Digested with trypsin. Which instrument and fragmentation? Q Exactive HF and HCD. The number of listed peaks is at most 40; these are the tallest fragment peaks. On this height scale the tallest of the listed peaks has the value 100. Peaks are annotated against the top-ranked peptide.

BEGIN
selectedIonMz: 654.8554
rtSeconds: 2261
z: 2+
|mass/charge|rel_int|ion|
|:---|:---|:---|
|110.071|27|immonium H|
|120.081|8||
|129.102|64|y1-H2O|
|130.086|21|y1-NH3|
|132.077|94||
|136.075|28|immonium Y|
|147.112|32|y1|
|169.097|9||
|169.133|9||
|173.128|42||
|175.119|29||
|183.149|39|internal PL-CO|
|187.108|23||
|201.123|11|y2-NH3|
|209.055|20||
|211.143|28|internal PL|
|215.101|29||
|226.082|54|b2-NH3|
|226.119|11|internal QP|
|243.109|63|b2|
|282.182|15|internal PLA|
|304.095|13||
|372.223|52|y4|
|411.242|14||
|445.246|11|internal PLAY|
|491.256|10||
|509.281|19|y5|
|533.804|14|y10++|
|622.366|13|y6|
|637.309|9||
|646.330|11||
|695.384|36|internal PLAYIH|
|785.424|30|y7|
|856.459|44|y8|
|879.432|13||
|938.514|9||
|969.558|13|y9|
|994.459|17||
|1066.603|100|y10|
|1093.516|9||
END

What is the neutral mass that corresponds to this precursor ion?
Subtract 1.00728 from the m/z and multiply the result by 2: 1307.696 Da.

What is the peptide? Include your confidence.
  NQPLAYIHPGAK | 99%

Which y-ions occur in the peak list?
y1, y4, y5, y6, y7, y8, y9 and y10.

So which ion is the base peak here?
m/z 1066.603 is identified as y10, representing the last 10 residues (PLAYIHPGAK), charge 1+.

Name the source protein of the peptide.
Acyl-[acyl-carrier-protein]--UDP-N-acetylglucosamine O-acyltransferase (SAMN05192540_2958, A0A1H4RTD3, Maribacter dokdonensis), residues 2 to 13.

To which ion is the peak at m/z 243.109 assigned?
mz=243.109; ion=b2; description=the first 2 residues (NQ), charge 1+